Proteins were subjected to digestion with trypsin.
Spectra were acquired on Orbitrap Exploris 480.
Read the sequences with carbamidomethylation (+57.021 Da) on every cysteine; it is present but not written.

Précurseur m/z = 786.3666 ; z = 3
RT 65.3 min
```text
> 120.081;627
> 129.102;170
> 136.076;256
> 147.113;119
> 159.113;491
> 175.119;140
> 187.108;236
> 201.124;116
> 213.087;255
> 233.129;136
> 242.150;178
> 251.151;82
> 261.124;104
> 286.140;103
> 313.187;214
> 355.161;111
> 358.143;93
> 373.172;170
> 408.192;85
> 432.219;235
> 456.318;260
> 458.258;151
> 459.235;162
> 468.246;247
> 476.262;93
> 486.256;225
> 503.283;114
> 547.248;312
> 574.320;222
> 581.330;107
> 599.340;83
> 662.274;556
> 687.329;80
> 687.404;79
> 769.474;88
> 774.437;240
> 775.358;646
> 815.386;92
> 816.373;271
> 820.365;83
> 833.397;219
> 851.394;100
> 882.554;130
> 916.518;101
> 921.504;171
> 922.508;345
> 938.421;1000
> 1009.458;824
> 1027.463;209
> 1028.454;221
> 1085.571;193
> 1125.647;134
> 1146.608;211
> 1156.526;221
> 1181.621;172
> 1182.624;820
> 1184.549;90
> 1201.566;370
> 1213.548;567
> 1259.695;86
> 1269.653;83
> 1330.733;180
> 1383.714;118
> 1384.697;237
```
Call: QPHLPMEPDVGFAYIDDQER
Estimated confidence: almost certain
Chemical formula: C104H153N27O34S
Calculated monoisotopic mass: 2356.0794 Da
Cleavages seen: 12 of 19
Observed mass: 2356.078 Da
Explained peaks: {"175.119": "y1+", "432.219": "y3+", "547.248": "y4+", "662.274": "y5+", "775.358": "y6+", "938.421": "y7+", "1009.458": "y8+", "1156.526": "y9+", "1213.548": "y10+", "476.262": "b4+", "833.397": "b7+", "1201.566": "b11+", "1027.463": "b18++", "459.235": "b4-NH3+", "687.329": "b6-NH3+", "815.386": "b7-H2O+", "816.373": "b7-NH3+", "1028.454": "b9-NH3+", "1184.549": "b11-NH3+", "213.087": "int(PD)", "251.151": "int(HL)", "358.143": "int(PME)", "120.081": "F immonium", "136.076": "Y immonium"}